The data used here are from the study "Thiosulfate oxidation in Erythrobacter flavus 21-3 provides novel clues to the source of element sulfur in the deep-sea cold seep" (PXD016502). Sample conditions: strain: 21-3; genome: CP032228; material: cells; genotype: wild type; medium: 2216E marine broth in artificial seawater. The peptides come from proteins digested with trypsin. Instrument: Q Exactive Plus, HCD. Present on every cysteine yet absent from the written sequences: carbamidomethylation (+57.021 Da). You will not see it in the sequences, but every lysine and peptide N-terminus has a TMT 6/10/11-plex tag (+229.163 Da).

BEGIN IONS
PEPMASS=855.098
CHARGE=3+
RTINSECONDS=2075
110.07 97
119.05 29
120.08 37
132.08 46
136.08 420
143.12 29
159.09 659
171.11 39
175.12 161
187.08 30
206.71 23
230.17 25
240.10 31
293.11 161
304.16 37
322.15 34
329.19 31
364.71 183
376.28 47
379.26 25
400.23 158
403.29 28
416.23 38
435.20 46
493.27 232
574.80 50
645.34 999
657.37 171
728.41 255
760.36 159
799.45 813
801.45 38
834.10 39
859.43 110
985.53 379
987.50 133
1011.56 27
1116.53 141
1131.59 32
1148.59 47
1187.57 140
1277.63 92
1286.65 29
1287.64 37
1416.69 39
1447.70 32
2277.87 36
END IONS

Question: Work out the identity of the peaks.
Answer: 175.12 y1 | 304.16 y2 | 435.20 y3 | 645.34 y5 | 760.36 y6 | 859.43 y7 | 1116.53 y9 | 1187.57 y10 | 1286.65 y11 | 416.23 b2 | 657.37 b4 | 728.41 b5 | 799.45 b6 | 985.53 b7 | 1148.59 b8 | 1277.63 b9 | 143.12 int VA-28 | 171.11 int VA | 293.11 int YE | 136.08 imm. Y | 159.09 imm. W | 230.17 cleaved tag

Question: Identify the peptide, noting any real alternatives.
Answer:
1. ADLQAAWYEVAEQVDPLMER 0.90

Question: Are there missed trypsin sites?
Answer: None present.